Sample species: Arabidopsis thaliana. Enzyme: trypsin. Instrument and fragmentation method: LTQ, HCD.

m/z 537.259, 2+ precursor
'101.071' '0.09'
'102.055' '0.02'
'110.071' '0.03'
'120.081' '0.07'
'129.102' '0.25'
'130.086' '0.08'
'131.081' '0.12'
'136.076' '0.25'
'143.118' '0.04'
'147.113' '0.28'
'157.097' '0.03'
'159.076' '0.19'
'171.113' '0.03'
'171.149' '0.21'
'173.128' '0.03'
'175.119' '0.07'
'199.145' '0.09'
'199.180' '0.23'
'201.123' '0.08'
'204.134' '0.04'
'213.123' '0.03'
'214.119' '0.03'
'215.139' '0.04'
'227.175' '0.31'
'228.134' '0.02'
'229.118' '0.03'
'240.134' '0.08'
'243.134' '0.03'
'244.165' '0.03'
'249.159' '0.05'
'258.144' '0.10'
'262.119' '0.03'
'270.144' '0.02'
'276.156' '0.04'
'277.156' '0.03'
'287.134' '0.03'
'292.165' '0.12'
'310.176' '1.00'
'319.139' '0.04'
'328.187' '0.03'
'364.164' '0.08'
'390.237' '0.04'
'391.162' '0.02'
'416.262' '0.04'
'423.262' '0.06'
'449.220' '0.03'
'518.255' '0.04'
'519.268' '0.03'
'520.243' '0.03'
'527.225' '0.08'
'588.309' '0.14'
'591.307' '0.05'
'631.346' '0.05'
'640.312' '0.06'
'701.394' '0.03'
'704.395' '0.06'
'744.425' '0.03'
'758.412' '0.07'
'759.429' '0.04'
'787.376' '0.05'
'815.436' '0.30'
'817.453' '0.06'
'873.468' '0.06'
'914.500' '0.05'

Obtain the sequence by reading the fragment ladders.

Precursor at m/z 537.259 and 2+, hence neutral mass 1072.503 Da.

y ladder from the C-terminus, baseline water + proton = 19.018:
y1 147.113: +128.095 = K
y2 204.134: +57.021 = G
y3 364.164: +160.030 = C(+57.02)
y4 527.225: +163.061 = Y
y5 640.312: +113.087 = L/I
y6 787.376: +147.064 = F
Remainder from the last y ion to MH+: 286.13 = a gap (residues unknown)

b ions read from the N-terminal end; the starting point is a proton (1.007):
b2 159.076: +158.069 = possibly A + S, or G + T (order not shown)
b3 287.134: +128.058 = Q

Sequence with mass gaps: [158.069]QFLYC(cam)GK. Read L as L or I.

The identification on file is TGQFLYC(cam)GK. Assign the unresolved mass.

158.069 = TG (calculated 158.069)
Its calculated mass is 1072.501 Da, and the precursor gives 1072.503.

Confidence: confident
Peak assignments:
ion	m/z
y1	147.113
y2	204.134
y3	364.164
y4	527.225
y5	640.312
y6	787.376
b2	159.076
b3	287.134
y1-H2O	129.102
y1-NH3	130.086
a2	131.081
Q immonium	101.071
F immonium	120.081
Y immonium	136.076